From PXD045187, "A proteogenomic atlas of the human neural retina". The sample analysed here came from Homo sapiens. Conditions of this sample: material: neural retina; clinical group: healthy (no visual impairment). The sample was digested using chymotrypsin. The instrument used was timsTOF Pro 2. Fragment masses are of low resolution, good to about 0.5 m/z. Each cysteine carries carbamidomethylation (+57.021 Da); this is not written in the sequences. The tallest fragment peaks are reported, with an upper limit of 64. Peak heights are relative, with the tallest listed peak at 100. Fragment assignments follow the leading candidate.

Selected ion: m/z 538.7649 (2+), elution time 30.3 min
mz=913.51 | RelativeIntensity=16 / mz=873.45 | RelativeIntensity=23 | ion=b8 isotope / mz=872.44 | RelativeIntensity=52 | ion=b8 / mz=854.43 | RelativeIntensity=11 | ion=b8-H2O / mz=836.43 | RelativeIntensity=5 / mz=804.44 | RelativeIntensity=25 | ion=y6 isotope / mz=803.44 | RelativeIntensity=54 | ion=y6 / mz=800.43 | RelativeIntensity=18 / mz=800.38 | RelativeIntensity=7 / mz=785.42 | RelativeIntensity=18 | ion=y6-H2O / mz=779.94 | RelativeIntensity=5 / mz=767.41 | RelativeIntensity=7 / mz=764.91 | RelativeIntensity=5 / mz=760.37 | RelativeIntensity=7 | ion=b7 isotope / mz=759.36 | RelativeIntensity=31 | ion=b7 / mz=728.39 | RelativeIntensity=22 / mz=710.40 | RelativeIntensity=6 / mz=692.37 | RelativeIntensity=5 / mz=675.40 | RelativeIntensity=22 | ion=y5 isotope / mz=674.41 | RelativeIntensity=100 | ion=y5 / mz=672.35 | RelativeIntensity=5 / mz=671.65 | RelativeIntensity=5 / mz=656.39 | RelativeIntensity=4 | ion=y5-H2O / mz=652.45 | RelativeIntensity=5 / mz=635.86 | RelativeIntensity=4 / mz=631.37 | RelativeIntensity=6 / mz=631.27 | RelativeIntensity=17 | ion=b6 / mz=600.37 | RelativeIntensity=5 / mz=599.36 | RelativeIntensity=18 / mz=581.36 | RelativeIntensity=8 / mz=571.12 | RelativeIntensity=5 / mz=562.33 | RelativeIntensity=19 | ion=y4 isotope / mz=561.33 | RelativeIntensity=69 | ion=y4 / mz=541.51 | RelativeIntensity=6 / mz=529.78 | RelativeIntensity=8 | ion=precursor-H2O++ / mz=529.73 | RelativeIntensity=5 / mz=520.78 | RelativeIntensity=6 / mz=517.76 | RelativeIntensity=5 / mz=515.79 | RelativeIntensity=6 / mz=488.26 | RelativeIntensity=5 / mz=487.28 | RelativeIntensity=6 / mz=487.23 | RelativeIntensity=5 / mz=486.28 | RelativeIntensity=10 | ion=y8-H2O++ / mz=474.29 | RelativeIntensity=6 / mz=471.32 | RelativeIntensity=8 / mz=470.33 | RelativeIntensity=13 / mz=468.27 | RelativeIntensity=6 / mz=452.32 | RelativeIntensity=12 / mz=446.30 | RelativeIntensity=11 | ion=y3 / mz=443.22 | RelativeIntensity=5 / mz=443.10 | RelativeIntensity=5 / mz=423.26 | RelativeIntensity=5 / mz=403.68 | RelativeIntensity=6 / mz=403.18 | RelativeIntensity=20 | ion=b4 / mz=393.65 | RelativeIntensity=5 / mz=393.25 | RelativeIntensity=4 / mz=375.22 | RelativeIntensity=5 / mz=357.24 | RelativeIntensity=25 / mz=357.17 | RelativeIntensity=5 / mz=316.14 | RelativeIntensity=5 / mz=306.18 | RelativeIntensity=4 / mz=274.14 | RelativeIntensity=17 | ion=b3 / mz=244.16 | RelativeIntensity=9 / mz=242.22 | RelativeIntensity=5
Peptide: SGEELDKLW [confident]
Theoretical neutral mass: 1075.5186 Da
Precursor mass error: -3.1 ppm
Explained intensity: 61%
Bond coverage: 6 of 8
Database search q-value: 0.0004
Protein match: Alpha-2-macroglobulin receptor-associated protein (LRPAP1, P30533)
Precursor neutral mass: 1075.515 Da